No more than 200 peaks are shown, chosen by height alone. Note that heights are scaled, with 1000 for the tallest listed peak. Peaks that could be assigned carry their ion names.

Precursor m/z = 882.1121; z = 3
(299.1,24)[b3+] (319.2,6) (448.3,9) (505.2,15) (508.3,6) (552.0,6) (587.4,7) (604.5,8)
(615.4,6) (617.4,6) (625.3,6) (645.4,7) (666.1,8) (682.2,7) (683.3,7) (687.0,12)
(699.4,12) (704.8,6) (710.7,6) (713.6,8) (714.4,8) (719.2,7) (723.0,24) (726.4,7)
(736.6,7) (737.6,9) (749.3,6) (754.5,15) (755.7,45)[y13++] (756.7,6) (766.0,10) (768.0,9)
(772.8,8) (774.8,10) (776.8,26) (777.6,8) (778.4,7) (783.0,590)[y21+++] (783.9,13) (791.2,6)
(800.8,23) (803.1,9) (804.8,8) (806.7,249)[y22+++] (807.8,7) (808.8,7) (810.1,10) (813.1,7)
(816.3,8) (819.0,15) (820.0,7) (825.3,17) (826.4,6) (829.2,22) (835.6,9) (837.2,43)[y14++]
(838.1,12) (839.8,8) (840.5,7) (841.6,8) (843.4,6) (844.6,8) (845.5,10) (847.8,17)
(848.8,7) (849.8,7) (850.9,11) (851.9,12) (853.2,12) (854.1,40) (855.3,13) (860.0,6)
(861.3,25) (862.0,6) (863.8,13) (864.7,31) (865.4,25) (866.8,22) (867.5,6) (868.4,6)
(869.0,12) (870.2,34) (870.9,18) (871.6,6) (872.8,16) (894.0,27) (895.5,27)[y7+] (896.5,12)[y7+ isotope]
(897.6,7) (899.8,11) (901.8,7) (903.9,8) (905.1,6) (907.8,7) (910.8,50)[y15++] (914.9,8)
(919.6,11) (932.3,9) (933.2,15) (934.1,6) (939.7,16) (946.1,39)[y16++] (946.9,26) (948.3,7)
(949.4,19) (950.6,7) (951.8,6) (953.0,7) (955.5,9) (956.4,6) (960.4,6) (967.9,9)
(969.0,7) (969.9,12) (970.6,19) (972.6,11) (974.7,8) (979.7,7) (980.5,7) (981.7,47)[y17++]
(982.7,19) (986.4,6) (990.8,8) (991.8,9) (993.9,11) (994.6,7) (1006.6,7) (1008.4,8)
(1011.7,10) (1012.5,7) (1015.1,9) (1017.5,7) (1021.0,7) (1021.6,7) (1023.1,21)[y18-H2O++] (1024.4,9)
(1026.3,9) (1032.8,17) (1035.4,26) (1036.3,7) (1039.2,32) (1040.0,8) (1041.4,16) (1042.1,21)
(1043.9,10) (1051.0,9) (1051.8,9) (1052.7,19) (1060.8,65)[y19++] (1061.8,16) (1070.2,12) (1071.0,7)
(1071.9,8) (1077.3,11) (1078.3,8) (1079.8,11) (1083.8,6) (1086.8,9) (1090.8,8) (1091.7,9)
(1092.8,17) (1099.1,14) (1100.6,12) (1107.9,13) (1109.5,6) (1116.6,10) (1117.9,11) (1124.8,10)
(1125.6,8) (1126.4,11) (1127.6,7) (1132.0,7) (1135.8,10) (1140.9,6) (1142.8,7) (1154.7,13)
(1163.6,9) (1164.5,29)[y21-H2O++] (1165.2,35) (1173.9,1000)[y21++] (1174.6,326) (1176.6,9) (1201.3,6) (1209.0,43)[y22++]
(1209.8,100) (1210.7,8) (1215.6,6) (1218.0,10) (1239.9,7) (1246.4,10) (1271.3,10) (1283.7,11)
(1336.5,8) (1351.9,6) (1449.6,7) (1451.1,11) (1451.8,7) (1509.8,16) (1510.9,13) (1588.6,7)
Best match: NLAPEGTAAFYPGFDVVPHQWVTK
Certainty: 90%
Modified residues: none
Elemental formula: C125H178N30O34
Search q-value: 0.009
Residues the ladder does not order: N1-L2, P4-E5, G6-T7, P12-V17, P18-K24

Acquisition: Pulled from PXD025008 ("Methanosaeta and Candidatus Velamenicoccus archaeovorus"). Sample details: run type: fraction series; organism: Methanosaeta and Candidatus Velamenicoccus archaeovorus (enrichment culture); material: cells; medium: methanogenic medium with limonene as carbon source; extract: 10 000 S pellet (10kS cells); fraction: gel slice 02. Enzyme used for proteolysis: trypsin. Acquired on LTQ Orbitrap Velos with CID. Expect fragment mass errors of up to 0.5 m/z.